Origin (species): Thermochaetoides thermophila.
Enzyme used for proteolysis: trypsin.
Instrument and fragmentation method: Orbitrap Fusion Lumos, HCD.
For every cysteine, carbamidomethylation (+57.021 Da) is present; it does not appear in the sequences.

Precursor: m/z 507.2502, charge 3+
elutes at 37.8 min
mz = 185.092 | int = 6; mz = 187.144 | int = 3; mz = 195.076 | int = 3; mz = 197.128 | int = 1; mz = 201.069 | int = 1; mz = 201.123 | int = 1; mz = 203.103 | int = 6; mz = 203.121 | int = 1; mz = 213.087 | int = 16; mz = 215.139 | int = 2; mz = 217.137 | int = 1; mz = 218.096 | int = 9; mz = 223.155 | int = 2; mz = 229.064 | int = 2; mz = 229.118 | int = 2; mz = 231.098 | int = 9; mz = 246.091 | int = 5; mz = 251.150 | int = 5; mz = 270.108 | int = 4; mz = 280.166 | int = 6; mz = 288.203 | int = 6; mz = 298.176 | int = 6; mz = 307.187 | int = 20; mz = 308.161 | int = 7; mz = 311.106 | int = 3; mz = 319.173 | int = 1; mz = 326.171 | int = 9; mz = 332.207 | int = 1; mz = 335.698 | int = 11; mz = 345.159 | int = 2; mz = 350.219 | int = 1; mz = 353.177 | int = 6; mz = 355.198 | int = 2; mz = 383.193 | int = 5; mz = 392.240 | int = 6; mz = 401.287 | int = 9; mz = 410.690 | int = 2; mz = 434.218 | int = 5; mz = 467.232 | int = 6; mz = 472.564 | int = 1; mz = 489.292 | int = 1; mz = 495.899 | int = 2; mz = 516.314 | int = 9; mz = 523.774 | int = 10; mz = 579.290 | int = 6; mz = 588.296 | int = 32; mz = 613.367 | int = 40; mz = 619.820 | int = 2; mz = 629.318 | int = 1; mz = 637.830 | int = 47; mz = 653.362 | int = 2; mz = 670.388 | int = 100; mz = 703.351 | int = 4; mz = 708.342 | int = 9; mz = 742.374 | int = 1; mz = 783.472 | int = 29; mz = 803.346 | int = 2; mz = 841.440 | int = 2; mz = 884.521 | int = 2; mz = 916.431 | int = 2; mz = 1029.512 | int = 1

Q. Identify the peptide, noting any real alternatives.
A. NMVEILDRDMQR
Estimated probability: 0.99

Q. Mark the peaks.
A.
m/z 637.83: y10(2+)
m/z 588.30: y9(2+)
m/z 523.77: y8(2+)
m/z 218.10: a2
m/z 353.18: y5(2+)
m/z 467.23: y7(2+)
m/z 579.29: y9-H2O(2+)
m/z 434.22: y3
m/z 246.09: b2
m/z 703.35: y11(2+)
m/z 345.16: b3
m/z 229.06: b2-NH3
m/z 916.43: y7-NH3
m/z 410.69: y6(2+)
m/z 803.35: y6-NH3
m/z 1029.51: y8-NH3
m/z 629.32: y10-NH3(2+)
Probably mixed in: ETIGPDILR [z=2] - b2 231.10, y2 288.20, y3 401.29, y4 516.31, y5 613.37, y6 670.39, y7 783.47, y8 884.52